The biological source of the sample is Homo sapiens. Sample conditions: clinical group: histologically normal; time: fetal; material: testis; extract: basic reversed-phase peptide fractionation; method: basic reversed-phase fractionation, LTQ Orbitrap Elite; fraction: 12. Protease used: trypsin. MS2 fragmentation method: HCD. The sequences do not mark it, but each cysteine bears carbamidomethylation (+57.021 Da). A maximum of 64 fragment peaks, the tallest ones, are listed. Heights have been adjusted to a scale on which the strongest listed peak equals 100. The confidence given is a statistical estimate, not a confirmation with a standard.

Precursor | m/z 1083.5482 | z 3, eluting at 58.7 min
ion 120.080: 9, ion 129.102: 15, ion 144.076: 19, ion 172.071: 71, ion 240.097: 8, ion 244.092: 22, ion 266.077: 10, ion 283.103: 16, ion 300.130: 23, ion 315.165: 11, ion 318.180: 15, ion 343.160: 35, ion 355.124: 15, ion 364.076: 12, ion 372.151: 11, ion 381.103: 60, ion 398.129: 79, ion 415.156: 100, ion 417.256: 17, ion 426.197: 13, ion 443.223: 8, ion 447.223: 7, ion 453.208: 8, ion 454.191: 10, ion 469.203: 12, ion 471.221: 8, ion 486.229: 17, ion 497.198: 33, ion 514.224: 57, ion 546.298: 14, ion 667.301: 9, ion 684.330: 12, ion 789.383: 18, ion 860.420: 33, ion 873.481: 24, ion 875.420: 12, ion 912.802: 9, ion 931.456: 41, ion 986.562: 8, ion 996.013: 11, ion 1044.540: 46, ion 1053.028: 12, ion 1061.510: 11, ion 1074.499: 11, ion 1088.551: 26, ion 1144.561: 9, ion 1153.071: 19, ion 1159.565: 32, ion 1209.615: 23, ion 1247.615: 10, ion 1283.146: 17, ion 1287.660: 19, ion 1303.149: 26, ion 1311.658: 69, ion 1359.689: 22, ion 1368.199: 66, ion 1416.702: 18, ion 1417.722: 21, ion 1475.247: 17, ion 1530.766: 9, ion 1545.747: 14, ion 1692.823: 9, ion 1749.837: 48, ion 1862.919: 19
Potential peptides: {"[+43.0058]-QQDVLGFLEANKIGFEEKDIAANEENRK": "secure, 99%"}
PTMs: carbamylation on the N-terminus
Calculated monoisotopic mass: 3247.6109 Da
Precursor error: +3.6 ppm
Protein: Adapter SH3BGRL (SH3BGRL, O75368)
Residues: 20-47
Species: Homo sapiens
Stretches of unproven order: N23-E24, N26-K28
Ion assignments: [(120.080, "imm(F)"), (129.102, "y1-H2O"), (144.076, "a1"), (172.071, "b1"), (244.092, "internal-QD"), (283.103, "b2-NH3"), (300.130, "b2"), (318.180, "internal-LGF"), (343.160, "internal-QDV"), (398.129, "b3-NH3"), (415.156, "b3"), (417.256, "y3"), (443.223, "internal-EANK"), (447.223, "internal-GFLE"), (486.229, "a4"), (497.198, "b4-NH3"), (514.224, "b4"), (546.298, "y4"), (667.301, "b6-NH3"), (684.330, "b6"), (789.383, "y6"), (860.420, "y7"), (875.420, "y15++"), (931.456, "y8"), (996.013, "y17++"), (1044.540, "y9"), (1053.028, "y18++"), (1088.551, "y19++"), (1144.561, "b10"), (1153.071, "y20++"), (1159.565, "y10"), (1209.615, "y21++"), (1283.146, "y22++"), (1287.660, "y11"), (1303.149, "y23-NH3++"), (1311.658, "y23++"), (1359.689, "y24-NH3++"), (1368.199, "y24++"), (1416.702, "y12"), (1417.722, "y25++"), (1475.247, "y26++"), (1530.766, "y27-NH3++"), (1545.747, "y13"), (1692.823, "y14"), (1749.837, "y15"), (1862.919, "y16")]